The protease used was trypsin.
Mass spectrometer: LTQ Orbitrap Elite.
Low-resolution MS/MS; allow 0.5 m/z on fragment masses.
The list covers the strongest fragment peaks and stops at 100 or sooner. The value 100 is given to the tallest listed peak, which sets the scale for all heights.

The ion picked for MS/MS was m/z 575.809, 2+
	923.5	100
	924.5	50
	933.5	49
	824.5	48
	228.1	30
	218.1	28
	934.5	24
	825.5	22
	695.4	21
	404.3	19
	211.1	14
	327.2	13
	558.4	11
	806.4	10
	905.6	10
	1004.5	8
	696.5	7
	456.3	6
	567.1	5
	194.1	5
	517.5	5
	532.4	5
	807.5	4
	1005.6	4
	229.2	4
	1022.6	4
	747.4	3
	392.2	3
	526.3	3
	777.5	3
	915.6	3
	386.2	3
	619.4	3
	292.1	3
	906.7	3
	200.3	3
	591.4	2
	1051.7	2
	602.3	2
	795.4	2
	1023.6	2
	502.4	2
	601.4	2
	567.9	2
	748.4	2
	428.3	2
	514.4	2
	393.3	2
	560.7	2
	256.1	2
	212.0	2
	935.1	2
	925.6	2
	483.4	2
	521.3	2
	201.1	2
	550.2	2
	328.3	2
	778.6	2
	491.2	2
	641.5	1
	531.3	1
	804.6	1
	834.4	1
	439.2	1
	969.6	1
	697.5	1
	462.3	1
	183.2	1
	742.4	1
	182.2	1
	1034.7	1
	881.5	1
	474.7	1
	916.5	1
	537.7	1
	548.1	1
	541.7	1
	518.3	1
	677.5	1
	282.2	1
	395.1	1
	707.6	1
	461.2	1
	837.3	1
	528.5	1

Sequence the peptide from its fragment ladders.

The neutral mass is 1149.603 Da for the 2+ precursor at m/z 575.809.

y ions read from the C-terminal end; the starting point is water plus a proton (19.018):
y2 218.1: +199.1 = possibly A + K/Q (order not shown)
y? 404.3: +186.2 = possibly W, or A + D, or E + G, or S + V (order not shown)
y? 532.4: +128.1 = K/Q
y? 695.4: +163.0 = Y
y? 824.5: +129.1 = E
y? 923.5: +99.0 = V
y? 1051.7: +128.2 = K/Q
What remains between the final y ion and the whole peptide (MH+)? 98.9 = V

The b-ion series, read from the N-terminus, with a start of 1.007 (one proton):
b2 228.1: +227.1 = possibly A + R, or K/Q + V, or L/I + N (order not shown)
b3 327.2: +99.1 = V
b4 456.3: +129.1 = E
b5 619.4: +163.1 = Y
b6 747.4: +128.0 = K/Q
b? 933.5: +186.1 = possibly W, or A + D, or E + G, or S + V (order not shown)
b? 1004.5: +71.0 = A
MH+ - H2O - last b ion: 128.1 = K/Q

So far the sequence reads V(K/Q)VEY(K/Q)<gap 186.1>A(K/Q), with masses in place of the unread parts.

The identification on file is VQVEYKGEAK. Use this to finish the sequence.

Gap 186.1 -> GE (186.064)
The peptide's calculated mass is 1149.603 Da.

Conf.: confident, 99%
Fragment assignments:
- b2-NH3, 211.1
- y2, 218.1
- b2, 228.1
- b3, 327.2
- y4-H2O, 386.2
- y4, 404.3
- b4, 456.3
- y9^2, 526.3
- y5, 532.4
- a5, 591.4
- b5-H2O, 601.4
- b5-NH3, 602.3
- b5, 619.4
- y6, 695.4
- y6 iso1, 696.5
- b6, 747.4
- b6 iso1, 748.4
- y7-H2O, 806.4
- y7, 824.5
- y7 iso1, 825.5
- b8-H2O, 915.6
- y8, 923.5
- y8 iso1, 924.5
- b8, 933.5
- b8 iso1, 934.5
- b9, 1004.5
- b9 iso1, 1005.6
- y9, 1051.7